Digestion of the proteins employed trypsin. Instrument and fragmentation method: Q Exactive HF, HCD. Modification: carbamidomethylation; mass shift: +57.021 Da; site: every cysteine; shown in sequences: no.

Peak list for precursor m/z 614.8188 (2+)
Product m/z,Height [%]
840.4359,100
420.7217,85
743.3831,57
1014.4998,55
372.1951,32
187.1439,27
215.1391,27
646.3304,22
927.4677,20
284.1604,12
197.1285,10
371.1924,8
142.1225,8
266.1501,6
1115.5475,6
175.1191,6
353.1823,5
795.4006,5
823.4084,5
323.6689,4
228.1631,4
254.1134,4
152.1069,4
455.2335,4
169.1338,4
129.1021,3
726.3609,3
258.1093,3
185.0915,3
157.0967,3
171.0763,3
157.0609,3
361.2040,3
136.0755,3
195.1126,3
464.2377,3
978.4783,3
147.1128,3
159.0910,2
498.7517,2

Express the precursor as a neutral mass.
Take the m/z, subtract 1.00728, multiply what remains by 2, and you get 1227.623 Da.

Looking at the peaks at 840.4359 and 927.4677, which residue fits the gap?
For a gap of 87.0318, the match is serine (S), with residue mass 87.0320.

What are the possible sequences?
LTSSPPPSTWR, 0.99

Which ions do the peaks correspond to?
157.10,int SP-CO
159.09,immonium W
175.12,y1
185.09,int SP
187.14,a2
195.11,int PP
197.13,b2-H2O
215.14,b2
284.16,b3-H2O
323.67,y5²⁺
371.19,b4-H2O
372.20,y6²⁺
420.72,y7²⁺
455.23,y8-H2O²⁺
464.24,y8²⁺
498.75,y9-H2O²⁺
646.33,y5
726.36,y6-NH3
743.38,y6
823.41,y7-NH3
840.44,y7
927.47,y8
1014.50,y9
1115.55,y10

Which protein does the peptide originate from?
Chromosome 5 C1orf56 homolog (A0A9L0SLJ4), residues 249 to 259; it is shared, with other genes numbering 3.